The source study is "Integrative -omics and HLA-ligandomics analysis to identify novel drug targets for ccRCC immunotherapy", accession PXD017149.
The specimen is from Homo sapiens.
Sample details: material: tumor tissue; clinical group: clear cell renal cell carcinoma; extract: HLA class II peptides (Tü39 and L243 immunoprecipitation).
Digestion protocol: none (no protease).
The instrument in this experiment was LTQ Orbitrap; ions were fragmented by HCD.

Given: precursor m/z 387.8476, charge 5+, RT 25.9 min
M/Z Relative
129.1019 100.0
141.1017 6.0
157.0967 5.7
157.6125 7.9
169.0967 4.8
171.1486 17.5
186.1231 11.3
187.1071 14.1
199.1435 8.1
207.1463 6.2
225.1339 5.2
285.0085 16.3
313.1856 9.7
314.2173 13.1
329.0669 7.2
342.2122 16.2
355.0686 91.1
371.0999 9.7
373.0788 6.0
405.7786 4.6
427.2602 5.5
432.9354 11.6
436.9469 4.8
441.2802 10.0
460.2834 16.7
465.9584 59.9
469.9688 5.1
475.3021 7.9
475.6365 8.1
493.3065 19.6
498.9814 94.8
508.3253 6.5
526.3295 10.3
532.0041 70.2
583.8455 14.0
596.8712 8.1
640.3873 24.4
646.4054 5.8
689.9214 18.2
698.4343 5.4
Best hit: GKGVVVVIKRRSGQRKPA
Reliability: strong
Calculated monoisotopic mass: 1934.2014 Da; Mass error: +0.1 ppm; Explained intensity: 66%; Backbone bonds with an ion: 6 of 17; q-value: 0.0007; Protein: Large ribosomal subunit protein eL28 (RPL28, P46779); Measured neutral mass: 1934.202 Da
Assignments: 187.1071 = y2 | 432.9354 = y11+++ | 698.4343 = y12++ | 465.9584 = y12+++ | 498.9814 = y13+++ | 532.0041 = y14+++ | 186.1231 = b2 | 342.2122 = b4 | 441.2802 = b5 | 583.8455 = y10-NH3++ | 640.3873 = y11-NH3++ | 689.9214 = y12-NH3++ | 169.0967 = b2-NH3 | 225.1339 = b3-H2O | 314.2173 = a4 | 129.1019 = internal GV-CO | 157.0967 = internal GV | 171.1486 = internal VV-CO | 199.1435 = internal VV